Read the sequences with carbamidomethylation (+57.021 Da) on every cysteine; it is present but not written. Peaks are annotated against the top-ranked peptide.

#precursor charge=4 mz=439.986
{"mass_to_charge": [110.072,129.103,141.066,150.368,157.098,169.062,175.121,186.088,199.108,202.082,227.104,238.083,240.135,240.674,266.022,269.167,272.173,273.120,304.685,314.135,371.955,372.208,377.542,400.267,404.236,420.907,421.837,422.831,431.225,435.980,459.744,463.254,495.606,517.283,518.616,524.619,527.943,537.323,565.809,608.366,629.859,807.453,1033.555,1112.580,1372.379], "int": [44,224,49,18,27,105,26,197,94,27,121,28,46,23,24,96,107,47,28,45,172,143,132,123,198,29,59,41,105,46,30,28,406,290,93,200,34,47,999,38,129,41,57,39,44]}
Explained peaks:
175.121,y1 +R
272.173,y2 +P
400.267,y3 +K
537.323,y4 +H
269.167,y4^2
608.366,y5 +A
304.685,y5^2
807.453,y8 +AGA
404.236,y8^2
1033.555,y10 +PE
517.283,y10^2
565.809,y11^2 +P
377.542,y11^3
629.859,y12^2 +K
463.254,y13^3 +E
495.606,y14^3 +P
371.955,y14^4
524.619,y15^3 +S
186.088,b2 +AN
273.120,b3 +S
459.744,y9-H2O^2
169.062,b2-NH3
199.108,int(PE-CO)
202.082,int(NS)
227.104,int(PE)
314.135,int(SPE)
110.072,immonium H
372.208,y14^4+i
Proposed sequence: ANSPEKPPEAGAAHKPR - almost certain, 99%
Elemental formula: C75H121N25O24; Monoisotopic mass: 1755.9016 Da; Protein: Leucine-rich repeat and WD repeat-containing protein 1 (LRWD1, Q9UFC0); Position in protein: 210-226; Stretches of unproven order: A1-N2, P8-E9, A10-A12

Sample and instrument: Sample organism: Homo sapiens. The enzyme used for digestion was trypsin. Fragmentation type: HCD.